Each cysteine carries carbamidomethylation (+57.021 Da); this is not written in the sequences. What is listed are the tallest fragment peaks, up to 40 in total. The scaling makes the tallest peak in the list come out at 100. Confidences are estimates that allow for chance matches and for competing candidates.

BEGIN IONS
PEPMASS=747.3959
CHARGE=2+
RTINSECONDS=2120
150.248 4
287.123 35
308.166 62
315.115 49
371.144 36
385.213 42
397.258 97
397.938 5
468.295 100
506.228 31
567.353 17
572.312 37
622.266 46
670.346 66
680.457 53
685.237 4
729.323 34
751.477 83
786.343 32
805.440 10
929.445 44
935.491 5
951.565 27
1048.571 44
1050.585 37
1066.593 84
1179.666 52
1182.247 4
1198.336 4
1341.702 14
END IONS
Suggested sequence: GPCIDEAALVAHLK (secure)
Modified residues: only the fixed ones
Elemental formula: C65H108N18O20S
Monoisotopic mass: 1492.7708 Da
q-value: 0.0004
Residues the ladder does not order: G1-P2, E6-A7, H12-K14
Labelled peaks:
397.258 → y_3
468.295 → y_4
567.353 → y_5
680.457 → y_6
751.477 → y_7
951.565 → y_9
1066.593 → y_10
1179.666 → y_11
670.346 → y_12^2
315.115 → b_3
1048.571 → y_10-H2O

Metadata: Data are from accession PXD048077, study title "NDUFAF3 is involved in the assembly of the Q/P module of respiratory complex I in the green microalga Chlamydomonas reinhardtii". Sample origin: Chlamydomonas reinhardtii. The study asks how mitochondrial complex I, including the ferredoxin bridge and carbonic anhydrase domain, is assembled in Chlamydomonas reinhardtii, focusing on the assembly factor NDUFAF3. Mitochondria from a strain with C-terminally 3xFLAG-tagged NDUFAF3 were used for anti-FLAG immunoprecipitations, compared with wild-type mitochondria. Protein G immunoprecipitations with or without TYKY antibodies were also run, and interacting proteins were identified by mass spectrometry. Conditions of this sample: material: purified mitochondria; extract: immunoprecipitation eluate. Protease for the digest: trypsin. The instrument was Q Exactive.